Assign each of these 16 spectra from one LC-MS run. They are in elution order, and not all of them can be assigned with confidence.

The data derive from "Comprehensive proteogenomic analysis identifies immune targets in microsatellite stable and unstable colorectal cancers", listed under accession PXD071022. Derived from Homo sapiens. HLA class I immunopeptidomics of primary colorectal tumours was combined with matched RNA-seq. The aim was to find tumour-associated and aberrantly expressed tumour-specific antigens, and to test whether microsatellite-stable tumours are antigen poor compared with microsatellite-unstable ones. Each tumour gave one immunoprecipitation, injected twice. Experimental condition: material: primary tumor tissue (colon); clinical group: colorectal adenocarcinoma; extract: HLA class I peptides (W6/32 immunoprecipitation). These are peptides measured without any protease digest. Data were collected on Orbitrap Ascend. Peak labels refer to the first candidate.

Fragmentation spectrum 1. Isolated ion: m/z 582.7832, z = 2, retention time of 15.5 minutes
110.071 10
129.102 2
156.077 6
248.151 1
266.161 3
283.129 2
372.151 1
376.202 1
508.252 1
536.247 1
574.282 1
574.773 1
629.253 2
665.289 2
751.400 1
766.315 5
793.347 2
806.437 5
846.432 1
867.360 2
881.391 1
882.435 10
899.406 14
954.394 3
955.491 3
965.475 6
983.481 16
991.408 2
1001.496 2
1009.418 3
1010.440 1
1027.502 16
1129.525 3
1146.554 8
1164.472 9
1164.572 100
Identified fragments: imm(H) = 110.071 | b2-18 = 248.151 | b2 = 266.161 | y2 = 283.129 | b6(2+) = 376.202 | y5 = 629.253 | b6 = 751.400 | y7-18 = 881.391 | b7 = 882.435 | y7 = 899.406 | a8 = 955.491 | b8-18 = 965.475 | b8 = 983.481 | y8 = 1027.502
Top hit: HKNRTNMTY - confident, 99%

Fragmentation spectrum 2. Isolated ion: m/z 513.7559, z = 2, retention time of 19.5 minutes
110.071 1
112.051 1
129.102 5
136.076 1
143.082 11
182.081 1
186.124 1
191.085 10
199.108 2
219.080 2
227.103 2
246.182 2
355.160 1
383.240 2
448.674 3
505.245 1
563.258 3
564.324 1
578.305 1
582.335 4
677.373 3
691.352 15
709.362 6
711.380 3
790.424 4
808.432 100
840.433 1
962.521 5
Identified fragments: imm(H) = 110.071 | a2 = 191.085 | int. PE-28 = 199.108 | b2 = 219.080 | int. PE = 227.103 | y2 = 246.182 | int. PEQ = 355.160 | y3 = 383.240 | parent-17(2+) = 505.245 | int. PEQAH = 563.258 | y5 = 582.335 | int. PEQAHK = 691.352 | y6 = 711.380 | y7-18 = 790.424 | y7 = 808.432
Top hit: SMPEQAHKV - confident, 99%

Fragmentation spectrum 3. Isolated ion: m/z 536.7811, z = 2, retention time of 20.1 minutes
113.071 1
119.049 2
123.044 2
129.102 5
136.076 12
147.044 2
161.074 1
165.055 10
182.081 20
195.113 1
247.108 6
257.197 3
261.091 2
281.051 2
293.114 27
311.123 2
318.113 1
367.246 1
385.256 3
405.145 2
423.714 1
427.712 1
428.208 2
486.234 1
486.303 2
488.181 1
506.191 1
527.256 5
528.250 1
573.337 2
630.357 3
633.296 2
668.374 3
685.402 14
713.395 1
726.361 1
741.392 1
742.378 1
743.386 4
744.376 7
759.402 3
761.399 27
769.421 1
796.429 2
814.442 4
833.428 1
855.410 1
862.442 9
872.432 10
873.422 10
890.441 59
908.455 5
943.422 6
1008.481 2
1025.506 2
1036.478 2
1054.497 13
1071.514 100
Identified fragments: imm(Y) = 136.076 | y1 = 182.081 | y7 = 833.428
Top hit: (pyro)-QKTGHRVTY - probable, 90%
Another precursor seems to contribute: KKQTSGMEY, 2+, precursor 536.26. Ions: b2 = 257.197 | y2 = 311.123 | b3 = 385.256 | b4 = 486.303 | b5 = 573.337 | b6 = 630.357 | b7 = 761.399 | b8 = 890.441 | y8 = 943.422

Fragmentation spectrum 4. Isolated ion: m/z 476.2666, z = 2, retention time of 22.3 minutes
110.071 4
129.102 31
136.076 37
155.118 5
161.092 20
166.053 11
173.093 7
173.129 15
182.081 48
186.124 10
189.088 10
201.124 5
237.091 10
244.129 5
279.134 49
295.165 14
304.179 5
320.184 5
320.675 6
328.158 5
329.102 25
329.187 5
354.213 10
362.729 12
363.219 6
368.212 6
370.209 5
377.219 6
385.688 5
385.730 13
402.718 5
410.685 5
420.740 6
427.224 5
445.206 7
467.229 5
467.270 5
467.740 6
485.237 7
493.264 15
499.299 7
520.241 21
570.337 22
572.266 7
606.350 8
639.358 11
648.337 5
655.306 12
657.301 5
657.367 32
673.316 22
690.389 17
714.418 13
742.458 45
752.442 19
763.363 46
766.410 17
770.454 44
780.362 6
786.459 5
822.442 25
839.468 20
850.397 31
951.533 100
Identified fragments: imm(Y) = 136.076 | y1 = 182.081 | b2 = 186.124 | y2 = 295.165 | b7-18(2+) = 320.184 | b7-17(2+) = 320.675 | b7(2+) = 329.187 | b4-17 = 354.213 | b8-17(2+) = 377.219 | b8(2+) = 385.730 | b5 = 499.299 | b6 = 570.337 | b7-18 = 639.358 | b7 = 657.367 | a8 = 742.458 | b8-18 = 752.442 | y7 = 766.410 | b8 = 770.454 | parent = 951.533
Top hit: GKKGQASLY - confident, 98%
Another precursor seems to contribute: TSDKPGSPY, 2+, precursor 476.23. Ions: b2 = 189.088 | y2 = 279.134 | y5 = 520.241 | y6 = 648.337 | b7 = 673.316 | y7 = 763.363 | y8 = 850.397

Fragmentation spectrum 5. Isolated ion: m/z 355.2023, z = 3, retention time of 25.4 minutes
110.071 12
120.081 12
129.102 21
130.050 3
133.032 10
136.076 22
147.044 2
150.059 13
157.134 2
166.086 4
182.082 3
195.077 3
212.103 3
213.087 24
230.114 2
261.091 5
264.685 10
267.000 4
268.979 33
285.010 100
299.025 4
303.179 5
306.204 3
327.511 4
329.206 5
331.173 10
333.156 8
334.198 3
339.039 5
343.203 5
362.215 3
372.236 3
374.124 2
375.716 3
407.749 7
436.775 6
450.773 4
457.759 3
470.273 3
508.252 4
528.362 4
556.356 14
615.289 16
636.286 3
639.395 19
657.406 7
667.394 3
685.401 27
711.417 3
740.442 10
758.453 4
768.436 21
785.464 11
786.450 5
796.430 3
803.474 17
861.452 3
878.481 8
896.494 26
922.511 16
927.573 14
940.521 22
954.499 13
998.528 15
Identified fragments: imm(F) = 120.081 | y1 = 166.086 | b6-18(2+) = 334.198 | b6(2+) = 343.203 | y4 = 508.252 | b5 = 556.356 | a6 = 657.406 | b6-18 = 667.394 | b6 = 685.401 | y7-17 = 861.452 | y7 = 878.481
Top hit: GKKLEERGF - likely, 75%

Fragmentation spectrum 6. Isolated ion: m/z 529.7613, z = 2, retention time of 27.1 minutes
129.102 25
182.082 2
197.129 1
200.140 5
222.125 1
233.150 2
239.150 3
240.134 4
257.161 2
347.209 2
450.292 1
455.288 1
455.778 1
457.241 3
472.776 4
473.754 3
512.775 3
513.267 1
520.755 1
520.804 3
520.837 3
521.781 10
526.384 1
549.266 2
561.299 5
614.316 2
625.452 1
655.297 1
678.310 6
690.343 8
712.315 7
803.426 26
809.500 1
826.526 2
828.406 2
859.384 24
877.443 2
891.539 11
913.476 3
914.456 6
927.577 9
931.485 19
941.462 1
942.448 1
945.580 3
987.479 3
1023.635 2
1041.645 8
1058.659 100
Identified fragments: y1 = 182.082 | b2 = 200.140 | b3 = 347.209 | parent-18(2+) = 520.755 | y5 = 655.297 | y6 = 712.315 | y7 = 859.384 | b8 = 877.443 | y8 = 987.479
Top hit: AKFGSKEEY - probable, 90%

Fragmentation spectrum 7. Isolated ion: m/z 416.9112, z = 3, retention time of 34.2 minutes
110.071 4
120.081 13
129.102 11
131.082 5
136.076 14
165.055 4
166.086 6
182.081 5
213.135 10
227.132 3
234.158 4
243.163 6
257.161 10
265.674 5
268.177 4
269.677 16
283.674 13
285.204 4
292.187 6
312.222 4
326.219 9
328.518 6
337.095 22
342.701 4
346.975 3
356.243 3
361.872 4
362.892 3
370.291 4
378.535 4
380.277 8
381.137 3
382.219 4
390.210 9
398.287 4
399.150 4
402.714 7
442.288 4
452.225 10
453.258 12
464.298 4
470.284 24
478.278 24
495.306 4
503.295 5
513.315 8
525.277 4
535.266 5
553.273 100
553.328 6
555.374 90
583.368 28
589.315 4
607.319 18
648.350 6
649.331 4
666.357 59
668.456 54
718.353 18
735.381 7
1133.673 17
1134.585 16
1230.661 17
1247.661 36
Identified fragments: imm(Y) = 136.076 | y1 = 182.081 | b4-17(2+) = 227.132 | b2-17 = 268.177 | b5-17(2+) = 283.674 | b2 = 285.204 | b5(2+) = 292.187 | b3 = 356.243 | a4 = 442.288 | y3 = 452.225 | b4-17 = 453.258 | b4 = 470.284 | y4-18 = 535.266 | y4 = 553.273 | a5 = 555.374 | b5 = 583.368 | y5-18 = 648.350 | y5-17 = 649.331 | y5 = 666.357
Top hit: RKANILTNRY - confident, 99%

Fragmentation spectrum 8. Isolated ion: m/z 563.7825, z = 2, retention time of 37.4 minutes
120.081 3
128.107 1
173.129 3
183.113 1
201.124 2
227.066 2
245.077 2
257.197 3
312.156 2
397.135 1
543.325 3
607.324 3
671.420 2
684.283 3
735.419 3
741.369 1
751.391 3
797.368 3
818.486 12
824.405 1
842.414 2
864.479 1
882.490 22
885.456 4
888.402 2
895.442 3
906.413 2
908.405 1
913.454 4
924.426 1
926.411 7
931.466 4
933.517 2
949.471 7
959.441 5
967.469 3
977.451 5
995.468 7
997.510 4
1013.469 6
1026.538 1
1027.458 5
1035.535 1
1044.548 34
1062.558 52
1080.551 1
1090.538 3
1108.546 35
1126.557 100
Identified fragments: imm(F) = 120.081 | b2-18 = 227.066 | b2 = 245.077 | y5-64 = 543.325 | y5 = 607.324 | y6-64 = 671.420 | y6 = 735.419 | y7-64 = 818.486 | y7-18 = 864.479 | y7 = 882.490 | b7-18 = 906.413 | b7 = 924.426 | b8-64 = 931.466 | y8-64 = 933.517 | a8 = 967.469 | b8-18 = 977.451 | b8 = 995.468 | y8 = 997.510 | parent = 1126.557
Top hit: EDFKRM(ox)TAL - probable, 90%

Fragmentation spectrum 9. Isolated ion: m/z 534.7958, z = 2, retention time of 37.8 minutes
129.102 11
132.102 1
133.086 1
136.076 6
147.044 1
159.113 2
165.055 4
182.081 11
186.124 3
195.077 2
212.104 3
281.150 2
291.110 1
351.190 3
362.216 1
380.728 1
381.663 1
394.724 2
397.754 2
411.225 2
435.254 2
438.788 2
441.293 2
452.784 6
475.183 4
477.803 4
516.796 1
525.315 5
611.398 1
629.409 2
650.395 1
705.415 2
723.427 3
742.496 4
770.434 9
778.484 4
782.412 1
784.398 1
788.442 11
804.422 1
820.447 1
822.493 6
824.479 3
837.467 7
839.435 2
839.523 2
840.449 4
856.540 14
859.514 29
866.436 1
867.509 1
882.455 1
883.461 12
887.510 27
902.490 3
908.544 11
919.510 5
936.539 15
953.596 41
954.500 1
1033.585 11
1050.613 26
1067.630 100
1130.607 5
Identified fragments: imm(Y) = 136.076 | y1 = 182.081 | b2 = 186.124 | y2 = 281.150 | b7(2+) = 394.724 | b8-18(2+) = 435.254 | b4 = 441.293 | b7-18 = 770.434 | y6 = 784.398 | b7 = 788.442 | a8 = 859.514 | y7-17 = 866.436 | y7 = 883.461 | b8 = 887.510
Top hit: GKVRPYSVY - confident, 98%
Another precursor seems to contribute: NPNLRKNVL, 2+, precursor 534.32. Ions: y1 = 132.102 | b2 = 212.104 | y5 = 629.409 | b6 = 723.427 | y6 = 742.496 | b7 = 837.467 | y7 = 856.540 | b8 = 936.539 | y8 = 953.596

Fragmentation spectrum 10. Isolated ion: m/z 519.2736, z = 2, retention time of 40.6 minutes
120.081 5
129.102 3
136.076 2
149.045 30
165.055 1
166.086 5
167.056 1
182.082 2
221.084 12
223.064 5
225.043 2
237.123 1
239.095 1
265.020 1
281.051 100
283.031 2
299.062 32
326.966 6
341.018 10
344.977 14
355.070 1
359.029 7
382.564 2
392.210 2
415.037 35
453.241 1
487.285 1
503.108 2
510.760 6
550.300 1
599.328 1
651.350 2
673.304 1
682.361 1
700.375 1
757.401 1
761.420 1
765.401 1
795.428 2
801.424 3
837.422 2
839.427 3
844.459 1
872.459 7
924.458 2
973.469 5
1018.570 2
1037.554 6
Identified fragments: imm(F) = 120.081 | y1 = 166.086 | y2 = 237.123 | b7-18(2+) = 392.210 | y8-18(2+) = 453.241 | parent-17(2+) = 510.760 | b5 = 599.328 | b6-18 = 682.361 | b6 = 700.375 | y7 = 795.428 | b7 = 801.424 | a8 = 844.459 | b8 = 872.459
Top hit: NQRVTTTAF - probable, 90%

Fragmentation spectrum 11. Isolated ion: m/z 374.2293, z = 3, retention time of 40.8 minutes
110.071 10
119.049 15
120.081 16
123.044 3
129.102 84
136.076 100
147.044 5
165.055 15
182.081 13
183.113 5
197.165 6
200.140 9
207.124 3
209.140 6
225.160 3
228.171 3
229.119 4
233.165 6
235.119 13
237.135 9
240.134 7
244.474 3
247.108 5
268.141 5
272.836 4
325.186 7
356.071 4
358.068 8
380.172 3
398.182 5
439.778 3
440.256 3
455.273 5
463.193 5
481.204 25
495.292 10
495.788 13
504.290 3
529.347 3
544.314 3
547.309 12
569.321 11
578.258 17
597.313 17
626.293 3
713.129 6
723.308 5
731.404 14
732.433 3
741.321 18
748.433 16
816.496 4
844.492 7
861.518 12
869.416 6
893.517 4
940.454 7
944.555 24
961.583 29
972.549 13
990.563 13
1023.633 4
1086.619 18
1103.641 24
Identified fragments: imm(H) = 110.071 | b2-17 = 268.141 | b4 = 455.273 | b8(2+) = 495.292 | y4 = 529.347 | b6-17 = 731.404 | b6 = 748.433 | b7-17 = 844.492 | b7 = 861.518 | b8-17 = 972.549
Top hit: QRLGHRLQL - probable, 90%

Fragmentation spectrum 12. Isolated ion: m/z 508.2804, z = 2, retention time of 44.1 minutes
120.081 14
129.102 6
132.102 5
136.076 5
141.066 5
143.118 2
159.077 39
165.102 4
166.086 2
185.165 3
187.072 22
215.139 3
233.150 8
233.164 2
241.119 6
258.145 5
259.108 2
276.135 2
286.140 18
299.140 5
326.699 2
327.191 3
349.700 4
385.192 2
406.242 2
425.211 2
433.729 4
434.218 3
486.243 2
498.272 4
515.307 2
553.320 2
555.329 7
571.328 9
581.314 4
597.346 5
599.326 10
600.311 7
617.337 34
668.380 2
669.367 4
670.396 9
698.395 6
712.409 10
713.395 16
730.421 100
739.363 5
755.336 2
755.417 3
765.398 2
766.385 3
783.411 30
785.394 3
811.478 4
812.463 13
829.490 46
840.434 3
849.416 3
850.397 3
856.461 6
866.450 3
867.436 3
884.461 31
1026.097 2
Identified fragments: y1 = 132.102 | a2 = 159.077 | b2 = 187.072 | y2-18 = 215.139 | y2 = 233.150 | a3 = 258.145 | b3 = 286.140 | int. RNN = 385.192 | y7-18(2+) = 406.242 | b8-18(2+) = 433.729 | b8-17(2+) = 434.218 | int. RNNT = 486.243 | b5 = 555.329 | y5-18 = 599.326 | y5-17 = 600.311 | y5 = 617.337 | b6 = 669.367 | y6-18 = 712.409 | y6-17 = 713.395 | y6 = 730.421 | a7 = 755.417 | b7-18 = 765.398 | b7-17 = 766.385 | b7 = 783.411 | y7-18 = 811.478 | y7-17 = 812.463 | y7 = 829.490 | a8 = 856.461 | b8-18 = 866.450 | b8-17 = 867.436 | b8 = 884.461
Top hit: DAVIRNNTL - confident, 99%

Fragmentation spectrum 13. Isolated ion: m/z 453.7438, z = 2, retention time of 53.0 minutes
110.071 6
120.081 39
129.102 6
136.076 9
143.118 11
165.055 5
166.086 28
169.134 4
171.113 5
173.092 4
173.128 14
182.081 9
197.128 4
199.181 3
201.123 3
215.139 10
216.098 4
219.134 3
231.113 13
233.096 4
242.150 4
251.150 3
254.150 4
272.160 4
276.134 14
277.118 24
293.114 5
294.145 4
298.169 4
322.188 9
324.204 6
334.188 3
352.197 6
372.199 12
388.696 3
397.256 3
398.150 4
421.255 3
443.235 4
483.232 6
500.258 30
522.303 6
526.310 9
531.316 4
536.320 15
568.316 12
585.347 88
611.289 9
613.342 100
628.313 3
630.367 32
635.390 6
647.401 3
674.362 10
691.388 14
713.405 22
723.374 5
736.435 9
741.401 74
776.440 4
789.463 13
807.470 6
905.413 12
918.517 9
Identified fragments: imm(F) = 120.081 | int. GL-28 = 143.118 | y1 = 166.086 | int. GL = 171.113 | b2 = 216.098 | int. LQ = 242.150 | y2-18 = 276.134 | y2-17 = 277.118 | y2 = 294.145 | b6-18(2+) = 298.169 | b3 = 372.199 | b4 = 443.235 | b5-17 = 483.232 | b5 = 500.258 | a6 = 585.347 | b6 = 613.342 | y6-17 = 674.362 | y6 = 691.388 | a7 = 713.405 | b7 = 741.401
Top hit: SQRAGLQF - confident, 99%

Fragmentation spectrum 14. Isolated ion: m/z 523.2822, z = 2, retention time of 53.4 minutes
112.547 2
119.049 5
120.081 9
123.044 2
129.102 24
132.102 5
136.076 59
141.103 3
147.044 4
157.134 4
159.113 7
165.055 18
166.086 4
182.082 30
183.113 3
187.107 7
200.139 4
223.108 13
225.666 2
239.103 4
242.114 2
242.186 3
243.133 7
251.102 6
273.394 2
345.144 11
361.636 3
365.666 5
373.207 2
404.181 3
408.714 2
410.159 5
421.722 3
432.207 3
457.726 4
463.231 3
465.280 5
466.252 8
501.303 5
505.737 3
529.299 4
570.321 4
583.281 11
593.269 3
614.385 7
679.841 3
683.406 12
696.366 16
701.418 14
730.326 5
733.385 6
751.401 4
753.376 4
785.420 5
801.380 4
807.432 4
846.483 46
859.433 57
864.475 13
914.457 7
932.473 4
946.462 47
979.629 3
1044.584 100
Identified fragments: imm(Y) = 136.076 | y1 = 182.082 | b2 = 242.186 | y2 = 345.144 | int. SATI = 373.207 | b5 = 501.303 | b6 = 614.385 | b7-18 = 683.406 | b7 = 701.418 | b8 = 864.475 | y8-18 = 914.457 | y8 = 932.473
Top hit: IKSATISYY - confident, 99%

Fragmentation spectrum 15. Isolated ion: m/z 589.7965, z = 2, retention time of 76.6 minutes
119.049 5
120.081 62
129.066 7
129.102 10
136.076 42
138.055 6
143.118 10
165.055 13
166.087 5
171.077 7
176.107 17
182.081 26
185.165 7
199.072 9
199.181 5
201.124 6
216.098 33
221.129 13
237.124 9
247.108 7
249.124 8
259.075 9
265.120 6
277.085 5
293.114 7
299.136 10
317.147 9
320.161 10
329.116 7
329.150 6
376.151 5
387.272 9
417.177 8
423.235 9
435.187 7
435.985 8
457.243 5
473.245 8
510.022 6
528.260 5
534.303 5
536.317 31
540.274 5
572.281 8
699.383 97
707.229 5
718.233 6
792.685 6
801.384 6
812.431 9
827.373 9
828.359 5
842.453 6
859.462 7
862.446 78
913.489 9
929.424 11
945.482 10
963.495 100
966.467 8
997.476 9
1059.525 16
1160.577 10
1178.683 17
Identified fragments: imm(F) = 120.081 | imm(Y) = 136.076 | y1 = 166.087 | b2-17 = 199.072 | b2 = 216.098 | int. TY-28 = 237.124 | int. TY-18 = 247.108 | y2-18 = 249.124 | int. TY = 265.120 | b3-18 = 299.136 | b3 = 317.147 | y3 = 423.235 | y7-18(2+) = 473.245 | int. YLRT = 534.303 | y4 = 536.317 | y5 = 699.383 | y6 = 862.446 | y7-18 = 945.482 | y7 = 963.495 | y8-18 = 1059.525
Top hit: TNTYYLRTF - probable, 90%; SQTYYRIFT - unlikely, 5%

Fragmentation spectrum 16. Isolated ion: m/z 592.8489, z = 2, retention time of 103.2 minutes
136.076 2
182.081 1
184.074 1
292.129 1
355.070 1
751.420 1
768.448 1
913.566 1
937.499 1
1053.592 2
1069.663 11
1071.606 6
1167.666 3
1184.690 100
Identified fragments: b6-17 = 751.420 | b6 = 768.448 | y7 = 913.566 | b7-17 = 937.499 | b8 = 1053.592 | y8 = 1069.663 | parent = 1184.690
Top hit: DRLNLRWVL - probable, 90%